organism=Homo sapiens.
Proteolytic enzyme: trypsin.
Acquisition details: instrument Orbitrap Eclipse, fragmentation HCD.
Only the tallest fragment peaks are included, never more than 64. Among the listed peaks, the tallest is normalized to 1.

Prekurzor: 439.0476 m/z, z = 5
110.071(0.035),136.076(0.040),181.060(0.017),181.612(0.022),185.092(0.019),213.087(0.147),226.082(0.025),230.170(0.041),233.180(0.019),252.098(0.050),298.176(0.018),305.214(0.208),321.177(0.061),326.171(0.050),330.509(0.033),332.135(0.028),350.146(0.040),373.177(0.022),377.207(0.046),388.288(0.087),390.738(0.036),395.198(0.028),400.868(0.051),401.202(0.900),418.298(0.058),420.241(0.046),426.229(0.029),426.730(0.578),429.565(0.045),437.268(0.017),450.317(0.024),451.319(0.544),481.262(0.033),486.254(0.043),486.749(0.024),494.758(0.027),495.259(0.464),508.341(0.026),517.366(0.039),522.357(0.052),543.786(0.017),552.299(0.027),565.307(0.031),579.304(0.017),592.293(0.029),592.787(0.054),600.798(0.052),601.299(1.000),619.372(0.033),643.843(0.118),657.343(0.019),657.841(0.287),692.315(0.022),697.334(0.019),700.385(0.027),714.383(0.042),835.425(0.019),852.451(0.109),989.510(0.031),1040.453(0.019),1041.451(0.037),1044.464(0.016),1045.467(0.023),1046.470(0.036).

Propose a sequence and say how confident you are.
- [TMTpro]-FREDHPDLIQNAK[TMTpro] 0.99

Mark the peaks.
imm H = 110.071; PD-CO internal = 185.092; PD internal = 213.087; whole tag = 305.214; PDL internal = 326.171; b5³⁺ = 330.509; DHP internal = 350.146; b7³⁺ = 401.202; b4²⁺ = 426.730; y1 = 451.319; b5-H2O²⁺ = 486.254; b5-NH3²⁺ = 486.749; b5²⁺ = 495.259; y2 = 522.357; b6²⁺ = 543.786; b7-H2O²⁺ = 592.293; b7-NH3²⁺ = 592.787; b7²⁺ = 601.299; y3-NH3 = 619.372; b8²⁺ = 657.841; b9²⁺ = 714.383; b4 = 852.451; b5 = 989.510